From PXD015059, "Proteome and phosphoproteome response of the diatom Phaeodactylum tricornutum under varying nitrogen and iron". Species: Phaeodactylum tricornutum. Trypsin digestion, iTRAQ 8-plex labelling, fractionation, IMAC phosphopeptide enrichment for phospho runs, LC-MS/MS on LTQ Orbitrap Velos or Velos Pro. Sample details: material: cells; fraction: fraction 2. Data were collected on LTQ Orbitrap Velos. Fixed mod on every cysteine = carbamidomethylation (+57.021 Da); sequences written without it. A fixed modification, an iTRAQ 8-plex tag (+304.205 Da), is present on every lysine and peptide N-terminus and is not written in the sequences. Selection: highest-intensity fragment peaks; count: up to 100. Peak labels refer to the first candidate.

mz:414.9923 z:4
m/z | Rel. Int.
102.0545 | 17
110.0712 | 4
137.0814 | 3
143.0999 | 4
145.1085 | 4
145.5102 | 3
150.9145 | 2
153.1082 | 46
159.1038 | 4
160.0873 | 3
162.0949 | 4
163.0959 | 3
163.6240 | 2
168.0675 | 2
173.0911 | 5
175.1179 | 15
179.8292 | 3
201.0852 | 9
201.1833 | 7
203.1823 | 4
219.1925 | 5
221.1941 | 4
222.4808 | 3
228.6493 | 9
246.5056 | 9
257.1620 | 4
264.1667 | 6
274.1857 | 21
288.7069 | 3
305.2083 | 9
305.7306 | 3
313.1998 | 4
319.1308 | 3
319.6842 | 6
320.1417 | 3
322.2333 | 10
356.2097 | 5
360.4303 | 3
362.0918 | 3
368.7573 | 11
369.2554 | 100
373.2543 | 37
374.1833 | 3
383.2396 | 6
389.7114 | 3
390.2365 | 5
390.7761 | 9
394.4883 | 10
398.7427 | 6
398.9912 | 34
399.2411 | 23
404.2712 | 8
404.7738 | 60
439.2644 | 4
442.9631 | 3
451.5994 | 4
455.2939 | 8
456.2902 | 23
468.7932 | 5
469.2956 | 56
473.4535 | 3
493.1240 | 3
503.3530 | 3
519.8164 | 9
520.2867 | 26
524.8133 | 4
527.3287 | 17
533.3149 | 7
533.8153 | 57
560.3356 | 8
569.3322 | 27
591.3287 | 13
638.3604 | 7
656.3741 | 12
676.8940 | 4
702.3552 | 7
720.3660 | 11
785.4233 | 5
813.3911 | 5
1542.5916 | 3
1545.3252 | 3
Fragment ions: 175.12 y1 +R | 274.19 y2 +V | 373.25 y3 +V | 520.29 y4 +M(+15.99) | 591.33 y5 +A | 720.37 y6 +E | 369.26 b1²⁺ +K | 404.77 b2²⁺ +A | 469.30 b3²⁺ +E | 533.82 b4²⁺ +E | 569.33 b5²⁺ +A | 257.16 y2-NH3 | 456.29 y4-CH4SO | 527.33 y5-CH4SO | 656.37 y6-CH4SO | 702.36 y6-H2O | 524.81 b4-H2O²⁺ | 560.34 b5-H2O²⁺ | 398.99 p-CH4SO⁴⁺ | 173.09 internal AE-CO | 201.09 internal AE | 102.05 immonium E | 305.21 intact tag | 399.24 p-CH4SO⁴⁺+i
Sequences that fit:
* KAEEAM(+15.99)VVR (99%)
Mods: oxidation on M6; Chemical formula: C57[13C]14H125N19[15N]2O21S; Theoretical neutral mass: 1655.9490 Da; Error: -5.4 ppm; Share of listed intensity explained: 66%; Cleavages seen: 8 of 8; Precursor neutral mass: 1655.940 Da; Residues the ladder does not order: none